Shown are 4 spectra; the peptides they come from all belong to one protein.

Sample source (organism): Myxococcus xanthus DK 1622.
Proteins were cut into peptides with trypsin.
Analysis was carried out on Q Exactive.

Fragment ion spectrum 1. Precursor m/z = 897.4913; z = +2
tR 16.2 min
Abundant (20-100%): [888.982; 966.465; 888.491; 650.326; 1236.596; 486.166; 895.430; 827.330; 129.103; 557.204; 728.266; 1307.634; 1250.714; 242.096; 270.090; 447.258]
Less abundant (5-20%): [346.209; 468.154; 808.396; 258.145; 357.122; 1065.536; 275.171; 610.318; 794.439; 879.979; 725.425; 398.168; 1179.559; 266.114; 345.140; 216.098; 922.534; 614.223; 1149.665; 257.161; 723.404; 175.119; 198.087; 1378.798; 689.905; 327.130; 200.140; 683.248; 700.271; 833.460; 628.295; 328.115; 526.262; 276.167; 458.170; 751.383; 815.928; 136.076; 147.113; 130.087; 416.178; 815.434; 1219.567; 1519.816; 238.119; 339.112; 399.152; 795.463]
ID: QSEAKTNLKALYTAQK
Confidence: firm
Matched peaks:
147.113  y1 +K
275.171  y2 +Q
346.209  y3 +A
447.258  y4 +T
610.318  y5 +Y
723.404  y6 +L
794.439  y7 +A
922.534  y8 +K
1149.665  y10 +NL
1250.714  y11 +T
1378.798  y12 +K
689.905  y12 2+
725.425  y13 2+ +A
833.460  y15 2+ +SE
216.098  b2 +QS
345.140  b3 +E
416.178  b4 +A
1519.816  b14
129.103  y1-H2O
130.087  y1-NH3
257.161  y2-H2O
258.145  y2-NH3
198.087  b2-H2O
327.130  b3-H2O
328.115  b3-NH3
398.168  b4-H2O
399.152  b4-NH3
526.262  b5-H2O
628.295  b6-NH3
815.434  b15-H2O 2+
815.928  b15-NH3 2+
888.491  precursor-H2O 2+
888.982  precursor-NH3 2+
200.140  internal AK
136.076  immonium Y

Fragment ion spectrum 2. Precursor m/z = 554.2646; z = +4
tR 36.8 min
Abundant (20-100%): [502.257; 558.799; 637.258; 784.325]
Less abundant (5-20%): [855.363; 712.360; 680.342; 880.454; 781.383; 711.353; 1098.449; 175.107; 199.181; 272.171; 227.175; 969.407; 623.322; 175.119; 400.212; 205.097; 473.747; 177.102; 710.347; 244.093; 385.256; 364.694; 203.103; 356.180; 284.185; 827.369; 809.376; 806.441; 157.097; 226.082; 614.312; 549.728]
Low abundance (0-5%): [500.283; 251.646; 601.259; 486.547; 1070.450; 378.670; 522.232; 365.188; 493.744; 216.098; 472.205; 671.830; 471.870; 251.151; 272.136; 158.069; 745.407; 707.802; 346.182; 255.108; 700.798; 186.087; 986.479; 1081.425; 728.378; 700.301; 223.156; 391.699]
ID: DRYSDFANEIGFAPERGNR
Confidence: firm
Matched peaks:
175.119  y1 +R
346.182  y3 +GN
251.646  y4 2+ +R
728.378  y6 +PE
364.694  y6 2+
400.212  y7 2+ +A
473.747  y8 2+ +F
502.257  y9 2+ +G
558.799  y10 2+ +I
623.322  y11 2+ +E
680.342  y12 2+ +N
272.136  b2 +DR
522.232  b4 +YS
637.258  b5 +D
784.325  b6 +F
855.363  b7 +A
969.407  b8 +N
1098.449  b9 +E
549.728  b9 2+
711.353  y6-NH3
356.180  y6-NH3 2+
391.699  y7-NH3 2+
986.479  y9-NH3
493.744  y9-NH3 2+
671.830  y12-NH3 2+
255.108  b2-NH3
1081.425  b9-NH3
827.369  a7
1070.450  a9
177.102  internal GF-CO
186.087  internal AN
205.097  internal GF
216.098  internal NE-CO
226.082  internal NE-H2O
244.093  internal NE

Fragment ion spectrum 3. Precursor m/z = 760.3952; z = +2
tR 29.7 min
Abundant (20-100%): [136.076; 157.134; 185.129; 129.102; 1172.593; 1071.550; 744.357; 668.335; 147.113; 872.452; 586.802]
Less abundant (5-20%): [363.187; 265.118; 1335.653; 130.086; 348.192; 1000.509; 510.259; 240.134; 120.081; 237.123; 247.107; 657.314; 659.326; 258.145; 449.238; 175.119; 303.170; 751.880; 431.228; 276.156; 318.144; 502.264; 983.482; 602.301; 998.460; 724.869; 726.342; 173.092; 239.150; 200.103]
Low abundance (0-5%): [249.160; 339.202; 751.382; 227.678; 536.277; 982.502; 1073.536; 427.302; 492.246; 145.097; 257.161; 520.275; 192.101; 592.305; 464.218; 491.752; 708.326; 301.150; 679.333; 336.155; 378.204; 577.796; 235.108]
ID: ALYTAQKSFFSEK
Confidence: firm
Matched peaks:
147.113  y1 +K
276.156  y2 +E
363.187  y3 +S
510.259  y4 +F
744.357  y6 +SF
872.452  y7 +K
1000.509  y8 +Q
1071.550  y9 +A
536.277  y9 2+
1172.593  y10 +T
586.802  y10 2+
1335.653  y11 +Y
668.335  y11 2+
724.869  y12 2+ +L
185.129  b2 +AL
348.192  b3 +Y
449.238  b4 +T
520.275  b5 +A
129.102  y1-H2O
130.086  y1-NH3
258.145  y2-H2O
492.246  y4-H2O
726.342  y6-H2O
982.502  y8-H2O
983.482  y8-NH3
491.752  y8-H2O 2+
577.796  y10-H2O 2+
659.326  y11-H2O 2+
431.228  b4-H2O
502.264  b5-H2O
157.134  a2
751.382  precursor-H2O 2+
751.880  precursor-NH3 2+
145.097  internal TA-CO
173.092  internal TA
200.103  internal AQ
235.108  internal SF
237.123  internal YT-CO
247.107  internal YT-H2O
257.161  internal QK
265.118  internal YT
301.150  internal TAQ
318.144  internal YTA-H2O
336.155  internal YTA
378.204  internal LYT
120.081  immonium F
136.076  immonium Y

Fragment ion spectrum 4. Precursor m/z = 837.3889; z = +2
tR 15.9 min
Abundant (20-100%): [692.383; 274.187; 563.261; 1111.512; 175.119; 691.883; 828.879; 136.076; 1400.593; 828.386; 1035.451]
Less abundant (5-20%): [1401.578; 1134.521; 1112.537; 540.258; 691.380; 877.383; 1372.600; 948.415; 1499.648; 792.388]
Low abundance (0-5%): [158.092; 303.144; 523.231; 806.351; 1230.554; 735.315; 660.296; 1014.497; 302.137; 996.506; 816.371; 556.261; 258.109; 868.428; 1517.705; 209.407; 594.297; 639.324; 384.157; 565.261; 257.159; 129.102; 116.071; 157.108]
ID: YGYRVSAAAGDC[+57.0215]EVR
Confidence: firm
Matched peaks:
175.119  y1 +R
274.187  y2 +V
563.261  y4 +C[+57.0215]E
735.315  y6 +GD
806.351  y7 +A
877.383  y8 +A
948.415  y9 +A
1035.451  y10 +S
1134.521  y11 +V
384.157  b3 +YGY
540.258  b4 +R
639.324  b5 +V
868.428  b8 +SAA
996.506  b10 +AG
1111.512  b11 +D
556.261  b11 2+
1400.593  b13 +C[+57.0215]E
1499.648  b14 +V
157.108  y1-H2O
158.092  y1-NH3
257.159  y2-NH3
523.231  b4-NH3
1372.600  a13
828.386  precursor-H2O 2+
828.879  precursor-NH3 2+
136.076  immonium Y

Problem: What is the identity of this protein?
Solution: Type IV major pilin protein PilA (pilA, Q59589).

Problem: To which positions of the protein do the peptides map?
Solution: QSEAKTNLKALYTAQK (45-60), ALYTAQKSFFSEK (54-66), DRYSDFANEIGFAPERGNR (67-85), YGYRVSAAAGDCEVR (86-100).

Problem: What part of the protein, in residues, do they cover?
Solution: 56 of 220 residues, which is 25%.